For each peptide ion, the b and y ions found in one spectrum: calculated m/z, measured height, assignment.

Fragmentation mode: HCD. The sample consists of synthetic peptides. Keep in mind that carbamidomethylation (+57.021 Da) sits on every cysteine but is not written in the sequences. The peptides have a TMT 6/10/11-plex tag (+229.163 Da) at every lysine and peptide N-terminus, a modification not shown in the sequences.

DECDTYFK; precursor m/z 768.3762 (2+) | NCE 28
345.197 42 b1
376.276 59 y1
474.240 26 b2
523.344 34 y2
634.270 16 b3
686.407 22 y3
749.297 100 b4
787.455 58 y4
850.345 35 b5
902.482 7 y5
1013.408 34 b6
1062.513 17 y6
1160.477 19 b7
1191.555 16 y7

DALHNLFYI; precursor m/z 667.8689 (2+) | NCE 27
295.165 7 y2
333.692 5 b4²⁺
390.714 49 b5²⁺
442.234 3 y3
447.256 100 b6²⁺
520.790 88 b7²⁺
529.318 4 b3
602.322 37 b8²⁺
666.377 6 b4
780.420 4 b5
893.504 6 b6
1040.573 4 b7

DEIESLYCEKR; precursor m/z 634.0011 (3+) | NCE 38
175.119 81 y1
266.692 100 y2²⁺
331.213 8 y3²⁺
345.197 40 b1
411.229 12 y4²⁺
474.240 60 b2
492.760 19 y5²⁺
587.324 34 b3
592.818 63 y7²⁺
657.340 34 y8²⁺
713.882 64 y9²⁺
716.366 65 b4
778.403 52 y10²⁺
803.398 75 b5
821.450 15 y4
863.442 71 b10²⁺
916.482 41 b6
984.513 13 y5
1079.546 11 b7
1313.672 10 y8
1368.619 11 b9

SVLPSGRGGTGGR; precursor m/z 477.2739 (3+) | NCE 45
175.119 48 y1
232.140 3 y2
289.162 8 y3
317.202 65 b1
359.191 4 y8²⁺
390.210 4 y4
402.707 2 y9²⁺
416.271 100 b2
447.231 11 y5
451.234 11 y10²⁺
504.252 36 y6
507.776 7 y11²⁺
529.355 62 b3
599.841 2 b11²⁺
628.351 4 b12²⁺
713.440 2 b5
901.460 6 y10

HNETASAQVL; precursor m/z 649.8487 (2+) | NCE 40
132.102 30 y1
231.170 36 y2
367.229 76 b1
391.703 85 b5²⁺
435.219 76 b6²⁺
470.738 12 b7²⁺
481.272 52 b2
610.315 91 b3
711.362 79 b4
782.399 100 b5
869.431 73 b6
940.469 79 b7
1068.527 45 b8